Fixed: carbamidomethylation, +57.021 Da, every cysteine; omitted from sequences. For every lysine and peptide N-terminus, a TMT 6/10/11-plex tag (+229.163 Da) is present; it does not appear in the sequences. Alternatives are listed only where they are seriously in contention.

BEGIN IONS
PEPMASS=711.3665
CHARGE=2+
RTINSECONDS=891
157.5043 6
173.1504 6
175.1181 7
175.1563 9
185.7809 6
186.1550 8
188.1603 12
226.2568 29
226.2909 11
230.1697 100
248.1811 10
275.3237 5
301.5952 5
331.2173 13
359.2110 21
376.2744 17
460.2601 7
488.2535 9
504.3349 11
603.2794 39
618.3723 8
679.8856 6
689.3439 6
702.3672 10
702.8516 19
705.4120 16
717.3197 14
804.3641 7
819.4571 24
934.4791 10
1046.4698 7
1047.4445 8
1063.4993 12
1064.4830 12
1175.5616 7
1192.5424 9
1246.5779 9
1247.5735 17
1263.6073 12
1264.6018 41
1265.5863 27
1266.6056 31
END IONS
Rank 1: EEDNSNQK [99%]
Chemical formula: C52[13C]8H98N14[15N]2O23
Precursor error: -1.1 ppm
Explained intensity: 52%
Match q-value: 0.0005
Protein match: Glutamine and serine-rich protein 1 (QSER1, Q2KHR3)
Precursor neutral mass: 1420.718 Da
Residues whose order the peaks leave open: none
Interpreted peaks: whole tag (230.1697), a1 (331.2173), b1 (359.2110), y1 (376.2744), a2 (460.2601), b2 (488.2535), y2 (504.3349), b3 (603.2794), y3 (618.3723), p-H2O++ (702.3672), p-NH3++ (702.8516), y4 (705.4120), b4 (717.3197), b5 (804.3641), y5 (819.4571), y6 (934.4791), b7 (1046.4698)

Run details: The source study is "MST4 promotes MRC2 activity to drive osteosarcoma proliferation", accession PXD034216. Biological source: Homo sapiens. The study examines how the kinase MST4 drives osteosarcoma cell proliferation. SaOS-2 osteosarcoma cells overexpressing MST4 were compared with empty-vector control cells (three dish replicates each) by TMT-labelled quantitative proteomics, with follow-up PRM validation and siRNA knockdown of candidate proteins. Recorded for this sample: strain: SaOS-2; material: osteosarcoma cells; tmt mix: MST4 overexpression and empty vector control, three replicates each. Enzyme: trypsin. Setup: Orbitrap Fusion, HCD.